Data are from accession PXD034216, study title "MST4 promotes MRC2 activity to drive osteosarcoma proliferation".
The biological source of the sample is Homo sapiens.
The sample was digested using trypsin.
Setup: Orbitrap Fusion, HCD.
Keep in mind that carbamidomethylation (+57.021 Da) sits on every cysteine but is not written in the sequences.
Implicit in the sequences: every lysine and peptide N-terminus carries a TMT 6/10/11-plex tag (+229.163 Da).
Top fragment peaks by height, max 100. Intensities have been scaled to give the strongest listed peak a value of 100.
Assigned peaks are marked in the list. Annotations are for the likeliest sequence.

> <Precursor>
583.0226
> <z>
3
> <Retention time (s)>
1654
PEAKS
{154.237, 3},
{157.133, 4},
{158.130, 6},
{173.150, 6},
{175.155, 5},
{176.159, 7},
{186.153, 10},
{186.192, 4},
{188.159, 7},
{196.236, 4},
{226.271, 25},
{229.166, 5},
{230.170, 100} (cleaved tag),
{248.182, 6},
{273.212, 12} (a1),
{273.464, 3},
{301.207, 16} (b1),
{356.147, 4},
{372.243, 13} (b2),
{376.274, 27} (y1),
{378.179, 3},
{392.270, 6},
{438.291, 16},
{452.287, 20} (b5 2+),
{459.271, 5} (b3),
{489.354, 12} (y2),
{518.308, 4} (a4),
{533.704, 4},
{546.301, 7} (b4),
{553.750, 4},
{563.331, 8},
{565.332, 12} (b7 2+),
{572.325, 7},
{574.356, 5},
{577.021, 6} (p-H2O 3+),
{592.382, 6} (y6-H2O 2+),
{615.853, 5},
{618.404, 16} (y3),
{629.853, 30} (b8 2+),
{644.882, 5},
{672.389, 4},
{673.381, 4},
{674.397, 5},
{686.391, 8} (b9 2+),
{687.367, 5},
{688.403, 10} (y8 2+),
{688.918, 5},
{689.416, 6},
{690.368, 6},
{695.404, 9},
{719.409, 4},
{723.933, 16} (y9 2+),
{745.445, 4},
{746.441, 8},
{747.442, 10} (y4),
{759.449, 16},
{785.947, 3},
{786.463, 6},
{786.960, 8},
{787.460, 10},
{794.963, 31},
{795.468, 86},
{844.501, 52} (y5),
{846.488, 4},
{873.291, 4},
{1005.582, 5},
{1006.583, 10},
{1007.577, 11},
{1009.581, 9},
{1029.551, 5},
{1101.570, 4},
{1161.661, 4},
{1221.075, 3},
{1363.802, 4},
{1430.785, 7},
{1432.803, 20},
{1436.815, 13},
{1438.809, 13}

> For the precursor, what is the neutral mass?
From (m/z − 1.00728) × 3 we get 1746.046 Da.

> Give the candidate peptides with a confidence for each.
AASSKPEEIK (confidence 99%)

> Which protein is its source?
Cyclin-T1 (CCNT1, O60563), residues 472 to 481.

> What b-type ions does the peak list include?
b1, b2, b3, b4, b5, b7, b8 and b9.